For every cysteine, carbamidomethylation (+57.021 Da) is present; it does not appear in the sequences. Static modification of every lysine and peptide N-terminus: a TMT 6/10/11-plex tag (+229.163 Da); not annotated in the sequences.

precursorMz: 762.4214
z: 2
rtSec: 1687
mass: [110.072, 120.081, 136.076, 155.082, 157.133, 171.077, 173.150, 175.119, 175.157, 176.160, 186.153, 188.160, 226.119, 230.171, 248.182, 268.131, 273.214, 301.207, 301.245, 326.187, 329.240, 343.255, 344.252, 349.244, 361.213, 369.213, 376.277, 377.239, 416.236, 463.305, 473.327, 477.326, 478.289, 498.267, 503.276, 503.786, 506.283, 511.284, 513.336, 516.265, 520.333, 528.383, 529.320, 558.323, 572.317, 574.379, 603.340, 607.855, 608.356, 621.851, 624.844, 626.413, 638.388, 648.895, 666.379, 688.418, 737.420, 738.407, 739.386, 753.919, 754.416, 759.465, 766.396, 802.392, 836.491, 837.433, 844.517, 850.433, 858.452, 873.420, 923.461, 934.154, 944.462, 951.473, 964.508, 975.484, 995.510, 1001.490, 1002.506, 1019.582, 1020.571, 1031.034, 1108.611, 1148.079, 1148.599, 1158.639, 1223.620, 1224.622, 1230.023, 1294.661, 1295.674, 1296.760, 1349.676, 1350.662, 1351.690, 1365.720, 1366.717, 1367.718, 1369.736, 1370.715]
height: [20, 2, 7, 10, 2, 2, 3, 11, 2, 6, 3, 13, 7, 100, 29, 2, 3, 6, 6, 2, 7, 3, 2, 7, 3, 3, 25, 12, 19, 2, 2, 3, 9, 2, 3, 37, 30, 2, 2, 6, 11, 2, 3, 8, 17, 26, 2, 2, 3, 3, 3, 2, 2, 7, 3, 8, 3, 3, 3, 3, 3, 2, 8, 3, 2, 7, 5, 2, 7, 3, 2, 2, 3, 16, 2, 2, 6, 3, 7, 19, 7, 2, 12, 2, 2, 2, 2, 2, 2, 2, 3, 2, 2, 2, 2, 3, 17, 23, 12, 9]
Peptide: ADLHAVQGWAAR
Chance of being right: 0.90
Formula: C65[13C]4H107N20[15N]O18
Bond coverage: 8 of 11
Taxon: Homo sapiens
Neutral mass: 1522.828 Da
Marked peaks: 175.119: y(1) | 503.276: y(4) | 858.452: y(8) | 995.510: y(9) | 498.267: y(9)^2 | 1108.611: y(10) | 1223.620: y(11) | 301.207: b(1) | 416.236: b(2) | 529.320: b(3) | 666.379: b(4) | 737.420: b(5) | 836.491: b(6) | 511.284: b(8)^2 | 273.214: a(1) | 638.388: a(4) | 110.072: imm. H | 230.171: cleaved tag | 1224.622: y(11) iso1

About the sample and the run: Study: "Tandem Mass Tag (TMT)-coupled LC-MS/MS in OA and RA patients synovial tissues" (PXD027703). The sample was sourced from Homo sapiens. Recorded for this sample: run type: fraction series; material: synovial tissue; mixed groups: rheumatoid arthritis pools and osteoarthritis pools; extract: high pH reversed-phase peptide fraction. The proteins were cleaved with trypsin. Peptides were fragmented with HCD and the spectra were recorded on Q Exactive.